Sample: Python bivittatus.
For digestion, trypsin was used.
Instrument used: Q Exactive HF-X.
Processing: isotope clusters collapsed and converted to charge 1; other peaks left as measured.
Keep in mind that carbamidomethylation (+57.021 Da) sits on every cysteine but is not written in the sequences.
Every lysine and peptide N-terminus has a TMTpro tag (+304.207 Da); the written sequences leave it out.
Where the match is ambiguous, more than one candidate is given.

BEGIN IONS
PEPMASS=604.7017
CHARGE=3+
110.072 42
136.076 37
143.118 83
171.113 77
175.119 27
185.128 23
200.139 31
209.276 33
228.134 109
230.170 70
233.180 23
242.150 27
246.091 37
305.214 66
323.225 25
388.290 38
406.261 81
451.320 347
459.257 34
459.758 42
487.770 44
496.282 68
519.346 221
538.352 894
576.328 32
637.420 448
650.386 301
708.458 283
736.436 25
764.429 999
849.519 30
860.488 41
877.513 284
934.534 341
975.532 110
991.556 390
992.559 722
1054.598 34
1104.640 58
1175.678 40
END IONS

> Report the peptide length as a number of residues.
The peptide has 12 residues.

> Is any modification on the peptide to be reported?
None.

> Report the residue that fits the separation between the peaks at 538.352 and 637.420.
Gap 99.068: valine (V), residue mass 99.068.

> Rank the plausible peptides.
TLMNLGGLAVSK
Confidence in the match: 99%
Lower-ranked matches: none found

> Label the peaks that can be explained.
143.118 internal LG-28, 171.113 internal LG, 185.128 internal LA, 200.139 internal NL-28, 228.134 internal NL, 242.150 internal GLA, 246.091 internal MN, 305.214 tag ion, 406.261 b_1, 451.320 y_1, 519.346 b_2, 538.352 y_2, 637.420 y_3, 650.386 b_3, 708.458 y_4, 736.436 a_4, 764.429 b_4, 849.519 a_5, 860.488 b_5-17, 877.513 b_5, 934.534 b_6, 991.556 b_7, 1104.640 b_8, 1175.678 b_9

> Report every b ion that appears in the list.
b1, b2, b3, b4, b5, b6, b7, b8 and b9.

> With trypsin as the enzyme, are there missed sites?
None present.

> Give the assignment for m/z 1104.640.
The peak at m/z 1104.640 is b_8: the first 8 residues (TLMNLGGL), charge 1+.

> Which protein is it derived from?
Transgelin (TAGLN2, A0A9F2R9M1), residues 128 to 139.